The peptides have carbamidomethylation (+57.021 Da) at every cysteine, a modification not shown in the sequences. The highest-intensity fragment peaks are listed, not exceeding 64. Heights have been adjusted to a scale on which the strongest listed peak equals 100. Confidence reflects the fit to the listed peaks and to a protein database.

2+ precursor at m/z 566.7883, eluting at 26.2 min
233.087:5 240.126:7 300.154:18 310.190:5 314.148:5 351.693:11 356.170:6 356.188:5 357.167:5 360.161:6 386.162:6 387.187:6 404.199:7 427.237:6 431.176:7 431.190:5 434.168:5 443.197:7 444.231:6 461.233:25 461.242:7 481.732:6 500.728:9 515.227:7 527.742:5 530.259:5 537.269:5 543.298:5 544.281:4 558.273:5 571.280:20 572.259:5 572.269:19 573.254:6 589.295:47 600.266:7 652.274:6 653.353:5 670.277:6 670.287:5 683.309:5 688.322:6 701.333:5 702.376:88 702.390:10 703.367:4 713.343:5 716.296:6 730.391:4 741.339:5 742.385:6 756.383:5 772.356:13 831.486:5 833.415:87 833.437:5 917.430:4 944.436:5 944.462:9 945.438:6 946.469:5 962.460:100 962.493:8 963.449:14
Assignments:
* 461.233 = y4
* 589.295 = y5 +Q
* 702.376 = y6 +I
* 351.693 = y6++
* 833.415 = y7 +M
* 962.460 = y8 +E
* 481.732 = y8++
* 300.154 = b3 +AVE
* 431.190 = b4 +M
* 544.281 = b5 +I
* 571.280 = y5-H2O
* 572.269 = y5-NH3
* 945.438 = y8-NH3
* 558.273 = p-NH3++
* 314.148 = int QNA
Assignment: AVEMIQNAEK (99%)
Theoretical neutral mass: 1131.5594 Da
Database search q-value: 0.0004
From protein: 1-deoxy-D-xylulose-5-phosphate synthase (NEF87_004248, A0ABY6HWR4)
Position in protein: 293-302
Taxon: Candidatus Lokiarchaeum
Neutral mass: 1131.562 Da
Order taken from the database: A1-V2, N7-K10

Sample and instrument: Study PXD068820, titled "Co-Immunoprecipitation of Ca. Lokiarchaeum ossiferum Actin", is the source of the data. Origin (species): Candidatus Lokiarchaeum ossiferum. Conditions of this sample: material: formaldehyde-crosslinked cell lysate; treatment: anti-Lokiactin antibody pull-down; extract: immunoprecipitation, on-bead digest. Proteolysis was carried out with trypsin. The mass spectrometer was timsTOF HT.